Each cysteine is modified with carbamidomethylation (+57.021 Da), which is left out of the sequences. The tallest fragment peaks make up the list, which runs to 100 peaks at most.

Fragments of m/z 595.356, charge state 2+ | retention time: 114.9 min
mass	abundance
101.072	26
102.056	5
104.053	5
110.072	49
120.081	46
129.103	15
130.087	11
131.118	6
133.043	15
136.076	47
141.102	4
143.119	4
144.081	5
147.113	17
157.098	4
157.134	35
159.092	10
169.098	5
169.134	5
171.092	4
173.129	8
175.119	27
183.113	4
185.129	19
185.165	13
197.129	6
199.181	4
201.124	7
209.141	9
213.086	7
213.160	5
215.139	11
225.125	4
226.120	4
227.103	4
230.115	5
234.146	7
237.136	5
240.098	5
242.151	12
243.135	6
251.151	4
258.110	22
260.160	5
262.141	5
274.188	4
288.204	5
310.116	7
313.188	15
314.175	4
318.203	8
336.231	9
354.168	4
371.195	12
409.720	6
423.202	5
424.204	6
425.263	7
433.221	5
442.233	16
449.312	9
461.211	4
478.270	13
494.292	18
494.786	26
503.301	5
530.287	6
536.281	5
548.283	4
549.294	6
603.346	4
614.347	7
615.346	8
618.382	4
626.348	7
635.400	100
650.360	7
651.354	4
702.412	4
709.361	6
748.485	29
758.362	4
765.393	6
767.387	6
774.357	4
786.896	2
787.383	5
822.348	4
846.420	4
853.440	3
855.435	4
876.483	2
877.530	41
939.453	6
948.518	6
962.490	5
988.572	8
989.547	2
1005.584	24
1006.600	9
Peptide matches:
- ALQELPLHLR	99%
PTMs: none | Molecular formula: C54H92N16O14 | Calculated monoisotopic mass: 1188.6979 Da | Species: Gallus gallus
Peak assignments:
101.072: imm(Q)
102.056: imm(E)
110.072: imm(H)
157.134: a2+
175.119: y1+
185.129: b2+
215.139: int EL-CO
225.125: int EL-H2O
230.115: int QE-CO
240.098: int QE-H2O
242.151: int LQ
243.135: int EL
251.151: int LH
258.110: int QE
288.204: y2+
313.188: b3+
318.203: y5++
371.195: int LQE
425.263: y3+
442.233: b4+
494.292: y8-H2O++
494.786: y8-NH3++
503.301: y8++
635.400: y5+
748.485: y6+
877.530: y7+
1005.584: y8+

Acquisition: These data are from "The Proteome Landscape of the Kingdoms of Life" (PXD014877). Sample conditions: organism: Gallus gallus; fraction: high-pH fraction 7. enzyme=trypsin. Mass spectrometer Q Exactive, fragmentation HCD.